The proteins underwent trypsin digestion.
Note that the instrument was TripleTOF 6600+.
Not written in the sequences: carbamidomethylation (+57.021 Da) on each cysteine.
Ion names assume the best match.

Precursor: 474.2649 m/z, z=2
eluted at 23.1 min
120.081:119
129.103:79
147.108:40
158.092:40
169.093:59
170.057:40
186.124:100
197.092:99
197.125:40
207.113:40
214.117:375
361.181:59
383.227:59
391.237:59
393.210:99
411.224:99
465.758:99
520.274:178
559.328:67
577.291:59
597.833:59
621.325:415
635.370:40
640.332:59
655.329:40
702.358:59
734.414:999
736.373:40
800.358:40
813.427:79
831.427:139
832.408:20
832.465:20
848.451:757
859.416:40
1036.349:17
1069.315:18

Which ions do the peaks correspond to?
129.10 → y1-H2O+
186.12 → a2+
197.09 → b2-NH3+
214.12 → b2+
391.24 → y3+
411.22 → b4-NH3+
465.76 → p-NH3++
520.27 → y4+
621.33 → y5+
734.41 → y6+
831.43 → y7-NH3+
848.45 → y7+

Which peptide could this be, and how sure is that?
  VNLTEMLK (firm)

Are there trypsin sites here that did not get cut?
There are none.

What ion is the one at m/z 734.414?
At m/z 734.414 the ion is y6+, which denotes the last 6 residues (LTEMLK), charge 1+.